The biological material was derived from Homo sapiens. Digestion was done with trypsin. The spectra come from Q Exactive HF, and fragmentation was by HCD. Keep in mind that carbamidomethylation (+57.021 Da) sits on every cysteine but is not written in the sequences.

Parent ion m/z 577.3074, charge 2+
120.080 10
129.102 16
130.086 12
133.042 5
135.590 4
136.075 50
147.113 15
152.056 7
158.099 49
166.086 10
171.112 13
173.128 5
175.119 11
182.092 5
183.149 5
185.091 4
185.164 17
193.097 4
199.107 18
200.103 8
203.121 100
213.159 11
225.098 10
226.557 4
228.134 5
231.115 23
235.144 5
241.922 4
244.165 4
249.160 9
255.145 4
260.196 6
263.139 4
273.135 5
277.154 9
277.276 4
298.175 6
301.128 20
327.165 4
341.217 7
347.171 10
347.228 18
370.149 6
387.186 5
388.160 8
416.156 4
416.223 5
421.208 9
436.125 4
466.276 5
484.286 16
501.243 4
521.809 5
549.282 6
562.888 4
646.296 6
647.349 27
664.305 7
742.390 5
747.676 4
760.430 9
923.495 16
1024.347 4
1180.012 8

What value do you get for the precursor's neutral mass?
1152.600 Da, from (m/z − 1.00728) × 2.

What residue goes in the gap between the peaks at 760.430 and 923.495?
For a gap of 163.065, the match is tyrosine (Y), with residue mass 163.063.

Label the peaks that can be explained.
129.102 y1-H2O | 130.086 y1-NH3 | 136.075 immonium Y | 147.113 y1 | 203.121 a2 | 225.098 internal HS | 231.115 b2 | 235.144 internal VY-CO | 249.160 internal YI-CO | 260.196 y2 | 263.139 internal VY | 273.135 internal YH-CO | 277.154 internal YI | 301.128 internal YH | 347.228 y3 | 370.149 internal YHS-H2O | 388.160 internal YHS | 466.276 y4-H2O | 484.286 y4 | 501.243 internal IYHS | 647.349 y5 | 760.430 y6 | 923.495 y7

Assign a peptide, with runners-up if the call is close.
MVYIYHSLK
P(correct): 0.99

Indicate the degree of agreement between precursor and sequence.
That is an error of +0.1 ppm, since the calculated m/z is 577.3074.

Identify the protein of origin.
Ribosomal oxygenase 2 (RIOX2, Q8IUF8), residues 390 to 398.